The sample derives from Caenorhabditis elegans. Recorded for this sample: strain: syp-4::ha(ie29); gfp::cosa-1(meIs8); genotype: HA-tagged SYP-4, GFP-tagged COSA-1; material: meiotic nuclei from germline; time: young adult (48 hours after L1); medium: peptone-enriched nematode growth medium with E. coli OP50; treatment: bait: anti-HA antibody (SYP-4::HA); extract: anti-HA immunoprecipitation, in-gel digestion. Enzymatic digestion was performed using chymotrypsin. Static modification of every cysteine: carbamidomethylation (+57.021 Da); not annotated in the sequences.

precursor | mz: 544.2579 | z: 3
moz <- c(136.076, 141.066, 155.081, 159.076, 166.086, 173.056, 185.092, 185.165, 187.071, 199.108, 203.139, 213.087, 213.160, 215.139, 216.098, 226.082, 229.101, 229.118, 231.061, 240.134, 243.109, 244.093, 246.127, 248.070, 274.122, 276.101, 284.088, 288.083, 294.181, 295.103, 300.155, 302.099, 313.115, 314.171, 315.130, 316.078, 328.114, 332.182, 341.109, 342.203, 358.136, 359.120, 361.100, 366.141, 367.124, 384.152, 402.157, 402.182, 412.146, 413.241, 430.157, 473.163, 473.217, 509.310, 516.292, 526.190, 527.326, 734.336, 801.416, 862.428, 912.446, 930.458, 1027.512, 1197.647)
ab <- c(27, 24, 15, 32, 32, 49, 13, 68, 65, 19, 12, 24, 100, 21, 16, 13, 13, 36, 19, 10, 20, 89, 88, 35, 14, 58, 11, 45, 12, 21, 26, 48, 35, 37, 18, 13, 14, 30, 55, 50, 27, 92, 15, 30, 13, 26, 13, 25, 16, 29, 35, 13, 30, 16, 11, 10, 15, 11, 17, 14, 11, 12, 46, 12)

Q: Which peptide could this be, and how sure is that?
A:
1) CIQAMPEYESKKF: almost certain, 99%

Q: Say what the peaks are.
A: 166.086 y1 +F, 294.181 y2 +K, 509.310 y4 +SK, 801.416 y6 +YE, 930.458 y7 +E, 1027.512 y8 +P, 274.122 b2 +CI, 402.182 b3 +Q, 473.217 b4 +A, 912.446 y7-H2O, 246.127 a2, 136.076 imm. Y

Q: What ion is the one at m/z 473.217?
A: m/z 473.217 represents b4, namely the first 4 residues (CIQA), charge 1+.